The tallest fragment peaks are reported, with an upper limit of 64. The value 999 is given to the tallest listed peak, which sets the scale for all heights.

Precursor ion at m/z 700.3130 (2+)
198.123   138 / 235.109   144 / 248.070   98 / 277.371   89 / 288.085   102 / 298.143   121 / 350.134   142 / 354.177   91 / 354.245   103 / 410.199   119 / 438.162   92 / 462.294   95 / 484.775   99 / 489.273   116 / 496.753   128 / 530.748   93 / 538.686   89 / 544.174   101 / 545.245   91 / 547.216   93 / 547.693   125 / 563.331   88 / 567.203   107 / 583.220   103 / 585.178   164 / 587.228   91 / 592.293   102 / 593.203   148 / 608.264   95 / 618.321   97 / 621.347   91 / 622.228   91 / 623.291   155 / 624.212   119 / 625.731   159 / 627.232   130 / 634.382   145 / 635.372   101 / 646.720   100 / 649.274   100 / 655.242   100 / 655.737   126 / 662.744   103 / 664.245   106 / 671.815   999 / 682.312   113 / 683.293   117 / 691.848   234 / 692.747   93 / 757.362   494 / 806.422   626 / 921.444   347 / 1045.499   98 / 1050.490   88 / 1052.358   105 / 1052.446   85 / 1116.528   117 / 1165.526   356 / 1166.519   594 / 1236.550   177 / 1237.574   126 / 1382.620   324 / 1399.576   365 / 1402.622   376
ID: YADEDGDATTLTK
Posterior probability: 0.99
Formula: C58H90N14O26
Theoretical neutral mass: 1398.6151 Da
Precursor error: -2.6 ppm
Intensity explained: 21%
Cleavages seen: 8 of 12
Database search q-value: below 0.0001
Source protein: Protein S100 (LOC116049555, A0A8C9YLT9)
Location: 18-30
Fragment matches: 235.109 [b2], 350.134 [b3], 462.294 [y4], 563.331 [y5], 634.382 [y6], 806.422 [y8], 921.444 [y9], 1050.490 [y10], 1165.526 [y11], 1236.550 [y12]

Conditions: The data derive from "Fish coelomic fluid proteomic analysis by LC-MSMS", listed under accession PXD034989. The enzyme used for digestion was trypsin. Recorded on timsTOF Pro.